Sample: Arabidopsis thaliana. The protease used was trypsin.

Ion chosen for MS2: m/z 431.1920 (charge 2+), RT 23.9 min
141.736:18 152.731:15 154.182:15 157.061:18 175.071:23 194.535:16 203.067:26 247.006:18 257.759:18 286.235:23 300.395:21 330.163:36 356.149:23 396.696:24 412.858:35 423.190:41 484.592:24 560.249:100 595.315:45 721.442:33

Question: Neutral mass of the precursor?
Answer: 860.369 Da. Working: subtract the proton mass 1.00728 from the m/z, then multiply by 2.

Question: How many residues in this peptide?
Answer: It contains 7 residues.

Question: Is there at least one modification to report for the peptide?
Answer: Yes, this peptide has oxidation on M5.

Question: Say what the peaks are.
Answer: y3 +M(ox)EK at 423.190, y4 +H at 560.249, y5++ +V at 330.163, b2 +SD at 203.067, a2 at 175.071

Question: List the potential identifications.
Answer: SDVHM(ox)EK
Certainty: strong, 95%
Competing matches: none

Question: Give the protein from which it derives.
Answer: Probable rRNA-processing protein EBP2 homolog (EBP2, Q9LUJ5), residues 132 to 138 (shared; other genes: 1).

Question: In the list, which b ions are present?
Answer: b2.

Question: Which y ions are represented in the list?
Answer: y3, y4 and y5.

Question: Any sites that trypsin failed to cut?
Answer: No site was missed.